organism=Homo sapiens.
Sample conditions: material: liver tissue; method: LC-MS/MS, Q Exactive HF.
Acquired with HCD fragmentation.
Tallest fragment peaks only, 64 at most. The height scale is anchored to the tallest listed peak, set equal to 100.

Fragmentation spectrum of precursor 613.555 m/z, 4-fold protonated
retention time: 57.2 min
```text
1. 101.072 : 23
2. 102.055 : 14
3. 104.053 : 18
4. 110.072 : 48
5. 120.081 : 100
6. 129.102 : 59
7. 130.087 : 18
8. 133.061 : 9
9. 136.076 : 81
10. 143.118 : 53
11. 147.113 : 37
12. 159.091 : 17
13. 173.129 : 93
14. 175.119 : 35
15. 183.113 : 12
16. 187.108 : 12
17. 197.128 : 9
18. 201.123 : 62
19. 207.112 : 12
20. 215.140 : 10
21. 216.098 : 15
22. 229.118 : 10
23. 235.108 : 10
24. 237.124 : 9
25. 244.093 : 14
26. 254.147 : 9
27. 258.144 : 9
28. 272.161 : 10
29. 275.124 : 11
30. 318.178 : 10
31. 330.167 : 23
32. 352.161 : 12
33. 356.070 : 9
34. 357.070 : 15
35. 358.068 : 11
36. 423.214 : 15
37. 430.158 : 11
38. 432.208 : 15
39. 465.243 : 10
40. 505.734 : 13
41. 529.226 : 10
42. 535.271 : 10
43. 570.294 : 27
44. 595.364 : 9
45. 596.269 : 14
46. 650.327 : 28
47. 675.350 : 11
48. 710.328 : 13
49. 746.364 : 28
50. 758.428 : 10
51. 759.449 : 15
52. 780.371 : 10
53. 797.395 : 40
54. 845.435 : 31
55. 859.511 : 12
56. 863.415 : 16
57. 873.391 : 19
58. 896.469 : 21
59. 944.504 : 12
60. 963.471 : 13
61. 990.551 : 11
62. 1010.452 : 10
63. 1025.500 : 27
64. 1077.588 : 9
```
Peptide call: HHFLGTSTFSQYTVVDENAVAK - highly likely, 90%
Mods: none
Elemental formula: C110H163N29O35
Calculated monoisotopic mass: 2450.1866 Da
Explained intensity: 46%
Backbone bonds with an ion: 7 of 21
Protein match: All-trans-retinol dehydrogenase [NAD(+)] ADH1B (ADH1B, P00325)
Location: 139-160
Organism: Homo sapiens
Measured neutral mass: 2450.191 Da
Order not fixed by the main ion series: F3-L4, G5-S7, T8-T13, D16-A21
Peak identities: 101.072 -> Imm-Q | 102.055 -> Imm-E | 110.072 -> Imm-H | 120.081 -> Imm-F | 129.102 -> y1-18 | 130.087 -> y1-17 | 136.076 -> Imm-Y | 147.113 -> y1 | 201.123 -> y2-17 | 254.147 -> int(LGT-18) | 272.161 -> int(LGT) | 275.124 -> b2 | 318.178 -> int(FLG) | 423.214 -> y8^2 | 430.158 -> int(DENA) | 432.208 -> b8-18^2 | 535.271 -> b4 | 746.364 -> y7 | 780.371 -> b7 | 845.435 -> y8 | 863.415 -> b8-18 | 944.504 -> y9